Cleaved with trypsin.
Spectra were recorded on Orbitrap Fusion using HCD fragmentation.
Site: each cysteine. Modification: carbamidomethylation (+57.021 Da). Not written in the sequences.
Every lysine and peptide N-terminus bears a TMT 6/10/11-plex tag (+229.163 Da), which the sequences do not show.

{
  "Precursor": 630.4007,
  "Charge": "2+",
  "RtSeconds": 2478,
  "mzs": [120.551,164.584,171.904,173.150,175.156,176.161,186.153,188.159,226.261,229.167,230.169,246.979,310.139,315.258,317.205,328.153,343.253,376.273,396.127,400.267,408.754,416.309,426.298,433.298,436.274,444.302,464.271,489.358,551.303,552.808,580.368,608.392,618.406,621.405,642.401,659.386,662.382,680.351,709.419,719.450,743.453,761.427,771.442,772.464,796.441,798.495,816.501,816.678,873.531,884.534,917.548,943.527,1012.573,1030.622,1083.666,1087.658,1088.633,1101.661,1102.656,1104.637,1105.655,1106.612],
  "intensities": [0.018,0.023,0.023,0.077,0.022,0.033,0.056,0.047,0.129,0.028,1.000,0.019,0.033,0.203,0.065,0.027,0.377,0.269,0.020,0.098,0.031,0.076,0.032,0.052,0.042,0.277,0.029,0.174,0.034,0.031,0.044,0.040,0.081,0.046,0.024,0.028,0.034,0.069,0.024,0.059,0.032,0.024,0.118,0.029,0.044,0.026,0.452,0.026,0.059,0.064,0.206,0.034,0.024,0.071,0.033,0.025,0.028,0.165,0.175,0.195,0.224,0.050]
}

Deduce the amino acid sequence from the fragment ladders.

Given a precursor m/z of 630.4007 and a charge of 2+, the neutral mass equals 1258.787 Da.

y series, C-terminal residue first, counted from water plus a proton (19.018):
y1 376.273: +357.255 = K(+229.16)
y2 489.358: +113.085 = L/I
y3 618.406: +129.048 = E
y4 719.450: +101.044 = T
y5 816.501: +97.051 = P
y6 917.548: +101.047 = T
Beyond the last y ion, up to the whole peptide (MH+): 342.25 = L/I with the terminal +229.16

b series from the N-terminal end, starting value H+ (1.007):
b1 343.253: +342.246 = L/I with the terminal +229.16
b2 444.302: +101.049 = T
b4 642.401: +198.099 = a gap that may be P + T (this step gives no order)
b5 771.442: +129.041 = E
b6 884.534: +113.092 = L/I
MH+ - H2O - last b ion: 357.25 = K(+229.16)

Assigned peptide LTPTELK, theoretical mass 1258.790 Da. Note that the steps do not separate L from I.

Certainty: secure
Fragment annotation:
cleaved tag	230.169
a1	315.258
b1	343.253
y1	376.273
y5++	408.754
a2	416.309
b2	444.302
y2	489.358
y3	618.406
b4	642.401
y4	719.450
a5	743.453
b5	771.442
y5-H2O	798.495
y5	816.501
b6	884.534
y6	917.548